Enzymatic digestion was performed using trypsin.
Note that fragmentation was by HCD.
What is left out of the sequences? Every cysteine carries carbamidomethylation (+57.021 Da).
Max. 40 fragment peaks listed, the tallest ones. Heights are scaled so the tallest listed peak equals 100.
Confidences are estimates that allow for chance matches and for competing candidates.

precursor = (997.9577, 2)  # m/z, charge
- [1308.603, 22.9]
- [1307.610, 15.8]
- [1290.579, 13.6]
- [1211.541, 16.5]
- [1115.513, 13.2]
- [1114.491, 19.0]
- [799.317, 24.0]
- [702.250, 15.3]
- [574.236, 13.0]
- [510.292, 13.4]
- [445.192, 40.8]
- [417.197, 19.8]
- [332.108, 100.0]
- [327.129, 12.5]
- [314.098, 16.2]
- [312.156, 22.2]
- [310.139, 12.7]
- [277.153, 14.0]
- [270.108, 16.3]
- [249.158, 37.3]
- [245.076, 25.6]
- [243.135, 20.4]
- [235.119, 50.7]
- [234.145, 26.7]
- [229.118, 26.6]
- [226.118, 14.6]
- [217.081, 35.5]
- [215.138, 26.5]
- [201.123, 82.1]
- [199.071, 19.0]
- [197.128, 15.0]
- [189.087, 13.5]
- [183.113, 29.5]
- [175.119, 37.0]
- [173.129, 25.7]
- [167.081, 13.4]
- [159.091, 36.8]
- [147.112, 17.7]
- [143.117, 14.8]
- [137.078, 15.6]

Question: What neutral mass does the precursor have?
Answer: Using (m/z − 1.00728) × 2, the mass is 1993.901 Da.

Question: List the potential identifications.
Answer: ISEDIEPPN(+0.98)GWMDYLSK
Confidence: 0.85

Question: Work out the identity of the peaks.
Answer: 147.11 y1 | 234.15 y2 | 510.29 y4 | 1114.49 y9 | 1211.54 y10 | 1308.60 y11 | 201.12 b2 | 445.19 b4 | 1290.58 y11-H2O | 183.11 b2-H2O | 312.16 b3-H2O | 173.13 a2 | 417.20 a4 | 270.11 int PN(+0.98)G | 310.14 int PPN(+0.98) | 314.10 int SED-H2O | 332.11 int SED | 702.25 int PN(+0.98)GWMD | 159.09 W immonium

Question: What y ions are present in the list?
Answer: y1, y2, y4, y9, y10 and y11.

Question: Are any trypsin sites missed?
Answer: None were missed.

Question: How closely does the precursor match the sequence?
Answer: We calculate m/z 997.9562, so the error is +1.5 ppm.

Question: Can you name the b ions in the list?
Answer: b2 and b4.